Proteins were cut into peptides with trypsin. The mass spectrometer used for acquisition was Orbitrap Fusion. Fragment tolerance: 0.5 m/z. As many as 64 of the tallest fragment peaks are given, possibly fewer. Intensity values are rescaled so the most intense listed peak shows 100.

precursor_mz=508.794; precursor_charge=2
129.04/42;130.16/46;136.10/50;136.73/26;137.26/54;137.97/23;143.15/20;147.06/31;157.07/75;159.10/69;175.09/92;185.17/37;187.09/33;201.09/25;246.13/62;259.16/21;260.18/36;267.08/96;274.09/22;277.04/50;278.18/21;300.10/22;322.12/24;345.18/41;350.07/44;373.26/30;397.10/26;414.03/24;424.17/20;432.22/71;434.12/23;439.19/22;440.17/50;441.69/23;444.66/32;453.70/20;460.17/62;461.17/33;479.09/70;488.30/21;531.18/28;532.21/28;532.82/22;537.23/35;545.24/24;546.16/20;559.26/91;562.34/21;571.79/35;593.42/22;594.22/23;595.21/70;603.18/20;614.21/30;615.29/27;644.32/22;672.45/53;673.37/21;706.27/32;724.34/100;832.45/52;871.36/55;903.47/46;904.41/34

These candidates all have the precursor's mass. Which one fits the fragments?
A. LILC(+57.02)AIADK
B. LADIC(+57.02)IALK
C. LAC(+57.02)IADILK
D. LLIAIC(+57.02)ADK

It is C, LAC(+57.02)IADILK.

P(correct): 0.99
Fragment ions: 147.06 = y(1) | 157.07 = a(2) | 185.17 = b(2) | 260.18 = y(2) | 345.18 = b(3) | 373.26 = y(3) | 488.30 = y(4) | 559.26 = y(5) | 644.32 = b(6) | 672.45 = y(6) | 673.37 = y(6) isotope | 832.45 = y(7) | 903.47 = y(8) | 904.41 = y(8) isotope